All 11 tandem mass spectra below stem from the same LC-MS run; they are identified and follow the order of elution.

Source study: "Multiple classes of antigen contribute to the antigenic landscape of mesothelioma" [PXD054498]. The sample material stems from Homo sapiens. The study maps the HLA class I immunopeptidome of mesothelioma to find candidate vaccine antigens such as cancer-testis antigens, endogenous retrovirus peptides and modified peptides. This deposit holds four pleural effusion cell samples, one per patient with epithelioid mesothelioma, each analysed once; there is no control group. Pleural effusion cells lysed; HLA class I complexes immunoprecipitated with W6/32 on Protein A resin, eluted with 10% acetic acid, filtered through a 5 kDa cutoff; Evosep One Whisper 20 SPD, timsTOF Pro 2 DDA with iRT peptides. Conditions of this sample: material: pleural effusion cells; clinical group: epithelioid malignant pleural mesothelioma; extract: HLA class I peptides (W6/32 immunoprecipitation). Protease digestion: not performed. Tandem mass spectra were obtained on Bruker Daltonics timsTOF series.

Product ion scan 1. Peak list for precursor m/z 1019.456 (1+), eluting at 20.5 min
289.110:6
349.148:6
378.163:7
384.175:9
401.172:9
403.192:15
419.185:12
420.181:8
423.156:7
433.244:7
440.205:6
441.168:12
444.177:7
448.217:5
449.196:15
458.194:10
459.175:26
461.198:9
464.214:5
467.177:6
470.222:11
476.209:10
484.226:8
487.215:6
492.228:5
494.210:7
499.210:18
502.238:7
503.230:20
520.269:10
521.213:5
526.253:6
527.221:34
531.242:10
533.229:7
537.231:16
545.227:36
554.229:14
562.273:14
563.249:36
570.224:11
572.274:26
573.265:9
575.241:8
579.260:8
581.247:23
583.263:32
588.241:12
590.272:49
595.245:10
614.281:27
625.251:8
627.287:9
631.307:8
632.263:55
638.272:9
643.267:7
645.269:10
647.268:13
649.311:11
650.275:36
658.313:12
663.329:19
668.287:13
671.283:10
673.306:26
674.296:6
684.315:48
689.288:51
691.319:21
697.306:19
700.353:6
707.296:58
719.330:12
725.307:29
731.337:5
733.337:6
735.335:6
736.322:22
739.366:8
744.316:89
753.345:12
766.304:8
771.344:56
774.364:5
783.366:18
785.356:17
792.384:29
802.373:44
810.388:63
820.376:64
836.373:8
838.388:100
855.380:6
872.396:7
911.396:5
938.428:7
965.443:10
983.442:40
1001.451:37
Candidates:
1. FTSTGSSGLY, probability 99%
PTMs: none
Elemental formula: C45H66N10O17
Calculated mass: 1018.4607 Da
Explained intensity: 36%
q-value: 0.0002
Precursor neutral mass: 1018.449 Da
Peak labels: 289.110 (internal-GSSG); 476.209 (b5-H2O); 494.210 (b5); 526.253 (y5); 563.249 (b6-H2O); 581.247 (b6); 583.263 (y6); 650.275 (b7-H2O); 668.287 (b7); 684.315 (y7); 697.306 (a8); 707.296 (b8-H2O); 725.307 (b8); 753.345 (y8-H2O); 771.344 (y8); 810.388 (a9); 820.376 (b9-H2O); 838.388 (b9); 872.396 (y9); 1001.451 (precursor-H2O)

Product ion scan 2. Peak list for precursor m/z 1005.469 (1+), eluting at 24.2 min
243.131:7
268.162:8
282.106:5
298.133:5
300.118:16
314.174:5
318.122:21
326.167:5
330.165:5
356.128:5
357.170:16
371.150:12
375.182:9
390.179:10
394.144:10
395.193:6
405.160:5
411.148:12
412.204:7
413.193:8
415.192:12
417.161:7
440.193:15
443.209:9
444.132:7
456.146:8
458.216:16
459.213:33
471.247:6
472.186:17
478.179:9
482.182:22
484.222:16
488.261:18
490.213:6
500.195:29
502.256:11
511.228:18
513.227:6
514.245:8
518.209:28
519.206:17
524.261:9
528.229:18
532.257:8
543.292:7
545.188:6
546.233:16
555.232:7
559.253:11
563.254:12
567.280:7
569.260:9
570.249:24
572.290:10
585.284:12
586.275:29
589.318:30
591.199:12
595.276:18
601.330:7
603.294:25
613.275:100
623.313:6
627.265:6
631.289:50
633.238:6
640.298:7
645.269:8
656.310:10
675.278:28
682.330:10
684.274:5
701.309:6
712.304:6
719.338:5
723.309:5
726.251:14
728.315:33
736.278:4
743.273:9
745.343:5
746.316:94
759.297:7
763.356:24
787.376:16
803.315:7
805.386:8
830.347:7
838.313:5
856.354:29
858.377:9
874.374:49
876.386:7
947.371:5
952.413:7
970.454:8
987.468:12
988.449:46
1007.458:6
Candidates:
1. AESETLDQL, probability 99%
PTMs: none
Elemental formula: C41H68N10O19
Calculated mass: 1004.4662 Da
Explained intensity: 51%
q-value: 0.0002
Precursor neutral mass: 1004.462 Da
Peak labels: 300.118 (internal-SET-H2O); 318.122 (internal-SET); 330.165 (internal-TLD); 357.170 (y3-H2O); 375.182 (y3); 417.161 (b4); 458.216 (internal-TLDQ); 459.213 (internal-ETLD); 471.247 (y4-NH3); 488.261 (y4); 490.213 (a5); 500.195 (b5-H2O); 518.209 (b5); 519.206 (b5 M+1); 572.290 (y5-NH3); 589.318 (y5); 603.294 (a6); 613.275 (b6-H2O); 631.289 (b6); 728.315 (b7-H2O); 746.316 (b7); 787.376 (y7-H2O); 805.386 (y7); 856.354 (b8-H2O); 874.374 (b8); 987.468 (precursor-H2O); 988.449 (precursor-NH3)

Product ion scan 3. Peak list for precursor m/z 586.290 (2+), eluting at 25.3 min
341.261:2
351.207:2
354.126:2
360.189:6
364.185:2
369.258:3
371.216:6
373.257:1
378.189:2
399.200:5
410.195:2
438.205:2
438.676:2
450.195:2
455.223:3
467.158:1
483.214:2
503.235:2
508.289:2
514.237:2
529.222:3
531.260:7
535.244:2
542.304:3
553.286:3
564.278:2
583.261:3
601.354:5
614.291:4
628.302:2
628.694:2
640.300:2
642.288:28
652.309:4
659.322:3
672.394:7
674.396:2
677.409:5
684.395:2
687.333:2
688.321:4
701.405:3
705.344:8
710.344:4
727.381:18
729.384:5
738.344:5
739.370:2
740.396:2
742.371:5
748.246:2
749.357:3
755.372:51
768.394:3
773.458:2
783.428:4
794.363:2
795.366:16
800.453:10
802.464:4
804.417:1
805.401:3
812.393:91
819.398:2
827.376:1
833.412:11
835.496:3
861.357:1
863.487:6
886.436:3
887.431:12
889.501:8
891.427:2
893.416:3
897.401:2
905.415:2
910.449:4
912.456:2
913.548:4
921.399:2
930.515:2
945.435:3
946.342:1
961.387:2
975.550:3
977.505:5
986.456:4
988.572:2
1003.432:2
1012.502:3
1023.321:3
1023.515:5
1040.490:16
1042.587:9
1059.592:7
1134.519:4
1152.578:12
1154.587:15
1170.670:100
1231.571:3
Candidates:
1. RENNQIGPML, probability 99%
PTMs: none
Elemental formula: C48H82N16O16S
Calculated mass: 1170.5815 Da
Explained intensity: 39%
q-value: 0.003
Precursor neutral mass: 1170.565 Da
Peak labels: 360.189 (y3); 378.189 (b6++); 399.200 (y4-H2O); 455.223 (b8++); 514.237 (b4); 614.291 (a5); 642.288 (b5); 727.381 (a6); 738.344 (b6-NH3); 755.372 (b6); 795.366 (b7-NH3); 812.393 (b7); 886.436 (y8); 891.427 (b8-H2O); 1012.502 (a9); 1040.490 (b9)

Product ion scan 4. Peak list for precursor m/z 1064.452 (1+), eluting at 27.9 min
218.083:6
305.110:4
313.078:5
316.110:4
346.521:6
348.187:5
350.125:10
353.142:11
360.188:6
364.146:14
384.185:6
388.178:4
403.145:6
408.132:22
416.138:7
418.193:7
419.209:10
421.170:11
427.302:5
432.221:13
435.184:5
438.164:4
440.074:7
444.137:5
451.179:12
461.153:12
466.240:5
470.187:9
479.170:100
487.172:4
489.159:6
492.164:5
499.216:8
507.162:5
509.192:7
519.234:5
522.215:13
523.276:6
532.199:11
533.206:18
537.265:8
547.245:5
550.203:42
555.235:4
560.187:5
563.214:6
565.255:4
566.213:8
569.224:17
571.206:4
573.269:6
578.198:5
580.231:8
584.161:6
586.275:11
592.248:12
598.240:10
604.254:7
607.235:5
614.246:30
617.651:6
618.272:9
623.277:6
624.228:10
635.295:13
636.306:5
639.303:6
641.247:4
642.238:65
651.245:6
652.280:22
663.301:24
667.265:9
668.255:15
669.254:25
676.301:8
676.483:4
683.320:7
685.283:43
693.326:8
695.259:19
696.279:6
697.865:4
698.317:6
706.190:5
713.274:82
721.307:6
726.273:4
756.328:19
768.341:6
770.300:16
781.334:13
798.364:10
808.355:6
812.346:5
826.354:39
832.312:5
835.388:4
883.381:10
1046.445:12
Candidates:
1. YADEYAIGY, probability 99%
PTMs: none
Elemental formula: C50H65N9O17
Calculated mass: 1063.4498 Da
Explained intensity: 44%
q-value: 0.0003
Precursor neutral mass: 1063.445 Da
Peak labels: 316.110 (internal-ADE); 348.187 (internal-YAI); 350.125 (b3); 364.146 (internal-EYA); 408.132 (internal-DEY); 451.179 (a4); 461.153 (b4-H2O); 479.170 (b4); 586.275 (y5); 614.246 (a5); 624.228 (b5-H2O); 642.238 (b5); 685.283 (a6); 695.259 (b6-H2O); 713.274 (b6); 798.364 (a7); 808.355 (b7-H2O); 812.346 (y7-H2O); 826.354 (b7); 883.381 (b8); 1046.445 (precursor-H2O)

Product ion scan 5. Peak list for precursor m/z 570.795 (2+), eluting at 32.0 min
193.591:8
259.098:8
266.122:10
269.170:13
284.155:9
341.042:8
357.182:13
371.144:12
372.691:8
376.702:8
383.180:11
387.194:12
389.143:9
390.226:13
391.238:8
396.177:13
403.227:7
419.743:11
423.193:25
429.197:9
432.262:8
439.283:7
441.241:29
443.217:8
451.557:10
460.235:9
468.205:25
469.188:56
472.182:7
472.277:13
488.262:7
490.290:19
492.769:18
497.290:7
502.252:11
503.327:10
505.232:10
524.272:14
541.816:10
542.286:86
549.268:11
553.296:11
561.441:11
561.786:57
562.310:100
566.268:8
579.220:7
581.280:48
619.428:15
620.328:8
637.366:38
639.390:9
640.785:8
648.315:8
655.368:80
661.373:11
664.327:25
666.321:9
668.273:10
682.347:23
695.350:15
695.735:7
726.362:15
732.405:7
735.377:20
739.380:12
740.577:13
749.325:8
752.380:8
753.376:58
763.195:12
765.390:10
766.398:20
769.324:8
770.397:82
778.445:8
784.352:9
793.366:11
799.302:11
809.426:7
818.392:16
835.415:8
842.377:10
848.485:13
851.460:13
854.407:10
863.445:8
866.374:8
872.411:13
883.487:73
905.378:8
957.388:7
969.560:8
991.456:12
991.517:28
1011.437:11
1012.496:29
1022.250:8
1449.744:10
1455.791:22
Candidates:
1. QELDLTATHL, probability 99%
PTMs: none
Elemental formula: C49H81N13O18
Calculated mass: 1139.5823 Da
Explained intensity: 45%
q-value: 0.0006
Precursor neutral mass: 1139.575 Da
Peak labels: 269.170 (y2); 376.702 (y7-H2O++); 441.241 (y4); 468.205 (b4-H2O); 469.188 (b4-NH3); 505.232 (b9++); 524.272 (y5-H2O); 542.286 (y5); 561.786 (precursor-H2O++); 581.280 (b5-H2O); 637.366 (y6-H2O); 655.368 (y6); 682.347 (b6-H2O); 752.380 (y7-H2O); 753.376 (b7-H2O); 770.397 (y7); 854.407 (b8-H2O); 872.411 (b8); 883.487 (y8); 991.456 (b9-H2O); 1012.496 (y9)

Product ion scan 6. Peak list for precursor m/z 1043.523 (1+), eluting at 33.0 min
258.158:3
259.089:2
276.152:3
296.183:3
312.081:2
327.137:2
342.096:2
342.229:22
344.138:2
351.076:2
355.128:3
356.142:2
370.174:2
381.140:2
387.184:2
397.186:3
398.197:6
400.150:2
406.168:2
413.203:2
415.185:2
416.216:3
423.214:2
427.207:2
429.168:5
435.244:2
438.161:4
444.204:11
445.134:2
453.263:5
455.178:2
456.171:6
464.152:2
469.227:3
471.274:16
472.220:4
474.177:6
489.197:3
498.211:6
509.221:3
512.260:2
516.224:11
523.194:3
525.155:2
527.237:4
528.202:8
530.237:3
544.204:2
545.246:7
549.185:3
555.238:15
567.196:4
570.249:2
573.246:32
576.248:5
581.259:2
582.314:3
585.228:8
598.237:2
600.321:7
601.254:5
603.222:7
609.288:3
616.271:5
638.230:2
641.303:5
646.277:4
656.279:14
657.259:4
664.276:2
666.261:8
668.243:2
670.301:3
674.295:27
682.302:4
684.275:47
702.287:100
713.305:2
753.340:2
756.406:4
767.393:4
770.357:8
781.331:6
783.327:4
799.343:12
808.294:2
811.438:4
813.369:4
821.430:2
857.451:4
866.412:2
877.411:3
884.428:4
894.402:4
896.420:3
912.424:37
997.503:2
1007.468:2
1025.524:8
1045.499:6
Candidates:
1. GETGVEEPIL, probability 99%
PTMs: none
Elemental formula: C45H74N10O18
Calculated mass: 1042.5183 Da
Explained intensity: 58%
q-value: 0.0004
Precursor neutral mass: 1042.516 Da
Peak labels: 259.089 (internal-EE); 342.229 (y3); 356.142 (internal-EEP); 387.184 (internal-ETGV); 415.185 (internal-GVEE); 416.216 (a5); 444.204 (b5); 453.263 (y4-H2O); 469.227 (internal-EEPI); 471.274 (y4); 545.246 (a6); 555.238 (b6-H2O); 573.246 (b6); 582.314 (y5-H2O); 600.321 (y5); 674.295 (a7); 684.275 (b7-H2O); 702.287 (b7); 756.406 (y7); 781.331 (b8-H2O); 799.343 (b8); 857.451 (y8); 884.428 (a9); 894.402 (b9-H2O); 912.424 (b9)

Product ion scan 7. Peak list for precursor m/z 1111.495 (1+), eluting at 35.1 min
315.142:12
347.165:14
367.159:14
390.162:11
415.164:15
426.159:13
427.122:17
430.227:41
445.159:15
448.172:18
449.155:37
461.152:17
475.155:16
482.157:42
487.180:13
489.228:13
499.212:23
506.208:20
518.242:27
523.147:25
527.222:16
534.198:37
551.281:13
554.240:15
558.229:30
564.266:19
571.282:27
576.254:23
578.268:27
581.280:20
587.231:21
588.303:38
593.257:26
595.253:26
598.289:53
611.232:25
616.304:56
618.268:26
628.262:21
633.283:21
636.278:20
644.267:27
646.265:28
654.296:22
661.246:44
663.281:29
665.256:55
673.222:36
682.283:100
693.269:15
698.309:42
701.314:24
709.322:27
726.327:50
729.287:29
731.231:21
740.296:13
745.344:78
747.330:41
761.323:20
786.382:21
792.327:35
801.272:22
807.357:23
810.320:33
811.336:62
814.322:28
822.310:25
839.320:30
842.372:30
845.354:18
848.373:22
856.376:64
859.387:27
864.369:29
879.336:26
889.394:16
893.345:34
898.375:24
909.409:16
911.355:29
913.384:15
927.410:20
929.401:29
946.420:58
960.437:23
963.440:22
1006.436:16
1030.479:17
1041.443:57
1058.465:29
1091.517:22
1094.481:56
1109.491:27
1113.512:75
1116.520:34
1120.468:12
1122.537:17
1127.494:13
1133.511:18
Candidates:
1. TTVQWENSF, probability 99%
PTMs: none
Elemental formula: C50H70N12O17
Calculated mass: 1110.4982 Da
Explained intensity: 25%
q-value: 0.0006
Precursor neutral mass: 1110.488 Da
Peak labels: 367.159 (y3); 430.227 (b4); 558.229 (internal-QWEN); 588.303 (a5); 598.289 (b5-H2O); 616.304 (b5); 665.256 (y5-NH3); 682.283 (y5); 745.344 (b6); 792.327 (y6-H2O); 842.372 (b7-NH3); 859.387 (b7); 909.409 (y7); 929.401 (b8-NH3); 946.420 (b8); 1094.481 (precursor-NH3)

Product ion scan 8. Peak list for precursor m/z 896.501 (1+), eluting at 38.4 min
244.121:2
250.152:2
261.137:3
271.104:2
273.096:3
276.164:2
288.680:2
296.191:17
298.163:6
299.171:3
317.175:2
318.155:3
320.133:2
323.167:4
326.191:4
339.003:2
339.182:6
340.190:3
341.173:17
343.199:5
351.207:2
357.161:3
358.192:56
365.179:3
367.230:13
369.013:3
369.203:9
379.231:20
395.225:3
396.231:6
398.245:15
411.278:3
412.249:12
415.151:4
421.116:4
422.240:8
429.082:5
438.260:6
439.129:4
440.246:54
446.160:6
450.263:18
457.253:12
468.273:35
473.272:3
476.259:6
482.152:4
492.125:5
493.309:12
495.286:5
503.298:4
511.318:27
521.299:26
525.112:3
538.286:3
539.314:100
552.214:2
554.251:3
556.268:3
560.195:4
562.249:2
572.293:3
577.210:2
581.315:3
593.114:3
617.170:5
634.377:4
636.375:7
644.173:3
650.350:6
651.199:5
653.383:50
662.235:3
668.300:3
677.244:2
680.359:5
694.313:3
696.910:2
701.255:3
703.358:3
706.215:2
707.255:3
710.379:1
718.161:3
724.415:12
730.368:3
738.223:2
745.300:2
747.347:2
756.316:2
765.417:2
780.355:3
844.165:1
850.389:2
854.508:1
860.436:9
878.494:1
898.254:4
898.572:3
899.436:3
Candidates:
1. TAAPVVPEL, probability 99%
PTMs: none
Elemental formula: C41H69N9O13
Calculated mass: 895.5015 Da
Explained intensity: 54%
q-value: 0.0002
Precursor neutral mass: 895.494 Da
Peak labels: 244.121 (b3); 261.137 (y2); 296.191 (internal-PVV); 323.167 (b4-H2O); 341.173 (b4); 358.192 (y3); 367.230 (internal-APVV); 412.249 (a5); 422.240 (b5-H2O); 440.246 (b5); 457.253 (y4); 511.318 (a6); 521.299 (b6-H2O); 539.314 (b6); 636.375 (b7); 653.383 (y6); 724.415 (y7); 765.417 (b8); 878.494 (precursor-H2O)

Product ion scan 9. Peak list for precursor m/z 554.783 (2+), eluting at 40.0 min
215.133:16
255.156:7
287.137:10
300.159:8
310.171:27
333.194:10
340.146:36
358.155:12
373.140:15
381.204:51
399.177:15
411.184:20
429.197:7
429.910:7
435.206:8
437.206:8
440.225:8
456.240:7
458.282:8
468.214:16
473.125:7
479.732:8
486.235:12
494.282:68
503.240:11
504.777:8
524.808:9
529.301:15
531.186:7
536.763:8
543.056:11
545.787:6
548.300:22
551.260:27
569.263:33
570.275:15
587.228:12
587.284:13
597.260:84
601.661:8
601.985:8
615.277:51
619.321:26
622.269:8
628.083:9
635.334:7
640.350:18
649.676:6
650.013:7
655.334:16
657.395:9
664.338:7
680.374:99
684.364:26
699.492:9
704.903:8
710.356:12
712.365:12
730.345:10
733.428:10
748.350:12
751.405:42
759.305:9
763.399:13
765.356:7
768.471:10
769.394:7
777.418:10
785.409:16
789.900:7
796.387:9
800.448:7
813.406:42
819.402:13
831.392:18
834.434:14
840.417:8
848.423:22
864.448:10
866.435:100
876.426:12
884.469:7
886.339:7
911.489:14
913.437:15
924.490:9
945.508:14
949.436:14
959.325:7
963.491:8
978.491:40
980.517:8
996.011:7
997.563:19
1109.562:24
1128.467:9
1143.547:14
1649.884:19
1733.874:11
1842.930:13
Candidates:
1. ELDAWLAKY, probability 99%
PTMs: none
Elemental formula: C53H77N11O15
Calculated mass: 1107.5601 Da
Explained intensity: 41%
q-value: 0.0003
Precursor neutral mass: 1107.551 Da
Peak labels: 215.133 (a2); 310.171 (y2); 340.146 (b3-H2O); 358.155 (b3); 373.140 (internal-DAW); 381.204 (y3); 411.184 (b4-H2O); 429.197 (b4); 486.235 (internal-LDAW); 494.282 (y4); 545.787 (precursor-H2O++); 587.284 (a5); 597.260 (b5-H2O); 615.277 (b5); 680.374 (y5); 710.356 (b6-H2O); 751.405 (y6); 848.423 (y7-H2O); 866.435 (y7)

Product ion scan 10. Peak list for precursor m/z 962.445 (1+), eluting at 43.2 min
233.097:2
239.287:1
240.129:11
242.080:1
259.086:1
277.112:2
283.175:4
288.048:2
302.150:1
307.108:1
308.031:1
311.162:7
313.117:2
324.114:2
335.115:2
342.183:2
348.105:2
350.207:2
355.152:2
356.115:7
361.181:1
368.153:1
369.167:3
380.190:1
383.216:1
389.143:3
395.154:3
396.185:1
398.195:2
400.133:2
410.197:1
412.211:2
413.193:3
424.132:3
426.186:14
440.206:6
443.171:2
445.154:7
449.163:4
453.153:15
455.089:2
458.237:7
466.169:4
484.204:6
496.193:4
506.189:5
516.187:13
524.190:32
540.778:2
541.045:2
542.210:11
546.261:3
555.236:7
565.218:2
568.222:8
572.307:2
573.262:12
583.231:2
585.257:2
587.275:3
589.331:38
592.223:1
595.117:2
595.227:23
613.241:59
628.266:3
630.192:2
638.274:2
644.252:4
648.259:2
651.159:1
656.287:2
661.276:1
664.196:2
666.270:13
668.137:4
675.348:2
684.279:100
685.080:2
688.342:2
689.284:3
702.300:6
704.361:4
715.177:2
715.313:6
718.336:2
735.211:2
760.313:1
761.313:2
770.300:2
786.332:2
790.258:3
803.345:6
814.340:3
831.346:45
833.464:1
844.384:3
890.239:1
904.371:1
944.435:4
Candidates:
1. EEDPAAAFL, probability 99%
PTMs: none
Elemental formula: C43H63N9O16
Calculated mass: 961.4393 Da
Explained intensity: 59%
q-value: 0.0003
Precursor neutral mass: 961.438 Da
Peak labels: 240.129 (internal-PAA); 259.086 (b2); 350.207 (y3); 361.181 (internal-AAAF); 453.153 (b4-H2O); 458.237 (internal-PAAAF); 524.190 (b5-H2O); 542.210 (b5); 589.331 (y6); 595.227 (b6-H2O); 613.241 (b6); 656.287 (a7); 666.270 (b7-H2O); 684.279 (b7); 704.361 (y7); 803.345 (a8); 831.346 (b8); 944.435 (precursor-H2O)

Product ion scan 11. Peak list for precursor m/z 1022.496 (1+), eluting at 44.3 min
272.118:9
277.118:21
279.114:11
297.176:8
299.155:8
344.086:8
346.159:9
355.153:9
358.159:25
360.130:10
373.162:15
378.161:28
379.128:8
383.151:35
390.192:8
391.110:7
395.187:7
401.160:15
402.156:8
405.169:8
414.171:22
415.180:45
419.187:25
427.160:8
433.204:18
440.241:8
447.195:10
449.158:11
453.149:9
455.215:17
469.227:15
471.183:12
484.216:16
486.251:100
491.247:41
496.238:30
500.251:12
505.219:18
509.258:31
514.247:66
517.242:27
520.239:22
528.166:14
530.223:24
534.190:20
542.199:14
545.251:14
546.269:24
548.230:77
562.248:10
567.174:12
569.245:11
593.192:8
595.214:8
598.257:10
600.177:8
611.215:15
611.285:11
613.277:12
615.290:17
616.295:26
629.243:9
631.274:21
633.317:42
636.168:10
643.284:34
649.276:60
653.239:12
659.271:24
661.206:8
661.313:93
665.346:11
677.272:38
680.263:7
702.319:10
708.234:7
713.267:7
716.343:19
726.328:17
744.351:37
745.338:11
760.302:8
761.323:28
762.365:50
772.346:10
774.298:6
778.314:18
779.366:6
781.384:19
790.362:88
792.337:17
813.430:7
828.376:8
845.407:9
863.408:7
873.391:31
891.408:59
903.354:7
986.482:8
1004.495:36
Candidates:
1. IEDGVFETL, probability 99%
PTMs: none
Elemental formula: C46H71N9O17
Calculated mass: 1021.4968 Da
Explained intensity: 42%
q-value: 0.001
Precursor neutral mass: 1021.489 Da
Peak labels: 272.118 (internal-DGV); 358.159 (b3); 378.161 (internal-FET); 401.160 (internal-EDGV); 402.156 (internal-EDGV M+1); 415.180 (b4); 419.187 (internal-DGVF); 433.204 (internal-GVFE); 486.251 (a5); 491.247 (y4-H2O); 496.238 (b5-H2O); 509.258 (y4); 514.247 (b5); 633.317 (a6); 661.313 (b6); 665.346 (y6); 762.365 (y7-H2O); 772.346 (b7-H2O); 790.362 (b7); 863.408 (a8); 873.391 (b8-H2O); 891.408 (b8); 1004.495 (precursor-H2O)